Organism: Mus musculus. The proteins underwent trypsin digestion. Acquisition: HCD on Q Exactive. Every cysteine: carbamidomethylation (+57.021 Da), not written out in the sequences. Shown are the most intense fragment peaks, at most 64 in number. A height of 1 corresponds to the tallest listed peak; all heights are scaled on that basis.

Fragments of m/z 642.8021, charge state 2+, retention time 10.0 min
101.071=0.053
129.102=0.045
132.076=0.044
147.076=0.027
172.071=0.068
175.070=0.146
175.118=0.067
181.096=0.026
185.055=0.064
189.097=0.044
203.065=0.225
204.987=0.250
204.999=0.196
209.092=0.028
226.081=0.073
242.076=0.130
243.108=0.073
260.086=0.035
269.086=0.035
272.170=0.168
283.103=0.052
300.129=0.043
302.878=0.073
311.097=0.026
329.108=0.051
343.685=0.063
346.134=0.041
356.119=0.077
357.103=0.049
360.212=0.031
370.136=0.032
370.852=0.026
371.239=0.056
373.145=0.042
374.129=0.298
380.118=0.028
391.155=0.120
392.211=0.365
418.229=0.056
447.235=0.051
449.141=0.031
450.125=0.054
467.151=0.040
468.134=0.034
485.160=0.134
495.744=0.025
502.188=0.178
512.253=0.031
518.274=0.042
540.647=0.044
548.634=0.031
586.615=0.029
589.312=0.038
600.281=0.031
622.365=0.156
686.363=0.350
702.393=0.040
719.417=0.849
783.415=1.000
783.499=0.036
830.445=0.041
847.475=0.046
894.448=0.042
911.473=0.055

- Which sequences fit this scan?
  DSGNQPPAM[+15.9949]VPR [near certain]

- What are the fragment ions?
  Imm-Q 101.07
int GN 172.07
a2 175.07
y1 175.12
b2-H2O 185.06
b2 203.07
b3-H2O 242.08
int NQ 243.11
b3 260.09
y2 272.17
int GNQ 300.13
y6++ 343.69
a4 346.13
b4-H2O 356.12
b4-NH3 357.10
y7-CH4SO++ 360.21
y3 371.24
b4 374.13
y7++ 392.21
b5-NH3 485.16
b5 502.19
int PPAM[+15.9949]V 512.25
y4 518.27
y5 589.31
y6-CH4SO 622.37
y6 686.36
y7-CH4SO 719.42
y7 783.42
y8-CH4SO 847.48
y8-NH3 894.45
y8 911.47

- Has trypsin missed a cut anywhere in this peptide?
  There are none.